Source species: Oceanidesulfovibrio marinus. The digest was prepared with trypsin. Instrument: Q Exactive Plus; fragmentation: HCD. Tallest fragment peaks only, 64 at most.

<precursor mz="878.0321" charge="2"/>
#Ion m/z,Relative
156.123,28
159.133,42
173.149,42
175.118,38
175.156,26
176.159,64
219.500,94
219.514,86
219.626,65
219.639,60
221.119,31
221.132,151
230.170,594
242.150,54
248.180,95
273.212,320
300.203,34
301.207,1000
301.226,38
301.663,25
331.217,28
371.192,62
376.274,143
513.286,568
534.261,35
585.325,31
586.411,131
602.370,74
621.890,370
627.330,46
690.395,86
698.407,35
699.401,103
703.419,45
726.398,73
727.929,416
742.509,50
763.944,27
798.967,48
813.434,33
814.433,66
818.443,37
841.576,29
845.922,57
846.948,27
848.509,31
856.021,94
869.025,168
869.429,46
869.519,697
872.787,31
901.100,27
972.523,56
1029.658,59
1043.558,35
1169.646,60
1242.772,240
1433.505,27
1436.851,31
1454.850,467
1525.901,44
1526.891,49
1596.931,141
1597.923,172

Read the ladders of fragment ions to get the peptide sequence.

The precursor, m/z 878.0321 with charge state 2+, has neutral mass 1754.050 Da.

y ladder, read from the C-terminal end, beginning with water plus a proton (19.018):
y1 376.274: +357.256 = K(+229.16)
y3 586.411: +210.137 = possibly L/I + P
y4 742.509: +156.098 = R
y5 841.576: +99.067 = V
y7 1029.658: +188.082 = possibly S + T
y9 1242.772: +213.114 = possibly G + R, or N + V
y11 1454.850: +212.078 = possibly D + P
Subtracting the last y ion from MH+: 300.21 = A with the terminal +229.16

Reading from the N-terminal end, the b series starts at a proton (1.007):
b1 301.207: +300.200 = A with the terminal +229.16
b3 513.286: +212.079 = possibly D + P
b4 627.330: +114.044 = N
b5 726.398: +99.068 = V
b6 813.434: +87.036 = S
b? 1169.646: +356.212 = a gap (residues unknown)
From the final b ion to the full peptide (MH+, water subtracted): 567.40 = a gap (residues unknown)

Between the cleavages of b 813.434 and y 841.576, by the precursor mass: 101.05 = T

Combined: (tmt)-A[212.079]NVSTVR[210.137]K(tmt). These steps give only the mass of each gap.

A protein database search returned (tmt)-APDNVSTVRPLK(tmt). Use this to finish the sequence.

212.079: PD, 212.080 by calculation
210.137: PL, 210.137 by calculation
The whole peptide comes to 1754.046 Da, against 1754.050 measured.

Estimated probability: 0.99
Annotation:
  376.274 y1 +K(tmt)
  586.411 y3 +PL
  742.509 y4 +R
  841.576 y5 +V
  1029.658 y7 +ST
  1242.772 y9 +NV
  621.890 y9^2
  1454.850 y11 +PD
  727.929 y11^2
  301.207 b1 +(tmt)-A
  513.286 b3 +PD
  627.330 b4 +N
  726.398 b5 +V
  813.434 b6 +S
  1169.646 b9 +TVR
  585.325 b9^2
  690.395 b11^2 +PL
  1436.851 y11-H2O
  273.212 a1
  698.407 a5
  869.025 prec-H2O^2
  869.519 prec-NH3^2
  230.170 intact tag